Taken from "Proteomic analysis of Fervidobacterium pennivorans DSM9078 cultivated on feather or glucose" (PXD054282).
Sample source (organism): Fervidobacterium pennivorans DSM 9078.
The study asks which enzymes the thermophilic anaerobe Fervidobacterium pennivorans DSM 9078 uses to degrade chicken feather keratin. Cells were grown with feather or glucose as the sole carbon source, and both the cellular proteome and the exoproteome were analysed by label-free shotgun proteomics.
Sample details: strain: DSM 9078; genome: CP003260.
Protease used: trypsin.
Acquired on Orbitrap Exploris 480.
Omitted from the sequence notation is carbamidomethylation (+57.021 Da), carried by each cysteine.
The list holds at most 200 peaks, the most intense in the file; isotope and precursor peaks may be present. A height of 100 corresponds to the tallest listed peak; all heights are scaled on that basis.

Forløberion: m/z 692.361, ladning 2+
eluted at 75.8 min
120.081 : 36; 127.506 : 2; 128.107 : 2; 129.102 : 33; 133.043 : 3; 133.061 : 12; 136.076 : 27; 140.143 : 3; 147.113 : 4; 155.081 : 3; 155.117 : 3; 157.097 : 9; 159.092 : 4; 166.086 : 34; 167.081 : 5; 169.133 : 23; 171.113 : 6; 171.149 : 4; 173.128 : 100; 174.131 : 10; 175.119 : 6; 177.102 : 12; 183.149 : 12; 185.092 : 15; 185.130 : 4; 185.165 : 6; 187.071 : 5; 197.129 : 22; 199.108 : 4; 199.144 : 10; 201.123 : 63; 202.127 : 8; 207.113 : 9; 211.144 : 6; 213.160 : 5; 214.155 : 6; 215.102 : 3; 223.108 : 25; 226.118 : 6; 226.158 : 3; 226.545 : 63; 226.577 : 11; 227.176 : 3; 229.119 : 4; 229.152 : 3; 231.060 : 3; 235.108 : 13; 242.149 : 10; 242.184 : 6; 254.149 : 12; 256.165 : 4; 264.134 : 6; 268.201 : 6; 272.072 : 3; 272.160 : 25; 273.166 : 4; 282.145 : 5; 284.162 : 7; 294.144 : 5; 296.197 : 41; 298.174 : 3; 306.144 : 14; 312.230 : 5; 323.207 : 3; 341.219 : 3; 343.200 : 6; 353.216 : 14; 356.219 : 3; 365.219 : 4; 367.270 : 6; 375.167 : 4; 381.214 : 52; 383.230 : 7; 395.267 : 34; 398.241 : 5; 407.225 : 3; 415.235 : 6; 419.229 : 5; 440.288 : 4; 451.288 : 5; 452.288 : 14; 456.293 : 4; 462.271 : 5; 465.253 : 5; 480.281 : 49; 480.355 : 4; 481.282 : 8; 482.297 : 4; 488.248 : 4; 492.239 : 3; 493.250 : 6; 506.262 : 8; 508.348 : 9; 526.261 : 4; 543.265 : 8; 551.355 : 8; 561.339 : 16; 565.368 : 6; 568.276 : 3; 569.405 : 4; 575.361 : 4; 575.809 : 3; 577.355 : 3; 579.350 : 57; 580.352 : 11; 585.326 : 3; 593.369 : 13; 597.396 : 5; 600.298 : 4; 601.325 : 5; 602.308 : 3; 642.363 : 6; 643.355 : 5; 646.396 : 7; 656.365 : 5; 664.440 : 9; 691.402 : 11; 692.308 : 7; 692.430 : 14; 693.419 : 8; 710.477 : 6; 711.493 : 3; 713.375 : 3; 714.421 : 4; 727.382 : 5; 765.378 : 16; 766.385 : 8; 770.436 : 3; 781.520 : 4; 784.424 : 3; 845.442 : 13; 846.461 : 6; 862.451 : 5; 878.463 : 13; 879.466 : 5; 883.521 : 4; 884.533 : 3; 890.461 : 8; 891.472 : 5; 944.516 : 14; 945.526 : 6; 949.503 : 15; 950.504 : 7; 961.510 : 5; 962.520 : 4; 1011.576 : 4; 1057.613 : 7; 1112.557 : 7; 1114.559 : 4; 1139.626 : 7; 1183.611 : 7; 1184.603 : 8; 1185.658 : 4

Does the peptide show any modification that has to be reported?
No modification to report.

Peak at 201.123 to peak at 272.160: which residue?
The gap amounts to 71.037; the matching residue is alanine (A) at residue mass 71.037.

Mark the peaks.
y1 at 166.086 | y2 at 223.108 | y3 at 294.144 | y7 at 765.378 | y8 at 878.463 | y9 at 949.503 | y10 at 1112.557 | b2 at 201.123 | b3 at 272.160 | b5 at 506.262 | b3-H2O at 254.149 | b5-H2O at 488.248 | b7-H2O^2 at 365.219 | b9-NH3 at 944.516 | a2 at 173.128 | internal AYA at 306.144 | internal KVD at 343.200 | internal IAYA at 419.229 | immonium F at 120.081 | immonium Y at 136.076 | a2 isotope at 174.131 | b2 isotope at 202.127 | b3 isotope at 273.166 | y7 isotope at 766.385 | y8 isotope at 879.466 | b9-NH3 isotope at 945.526 | y9 isotope at 950.504

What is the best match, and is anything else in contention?
1. SIAYAIKVDEAGF (99%)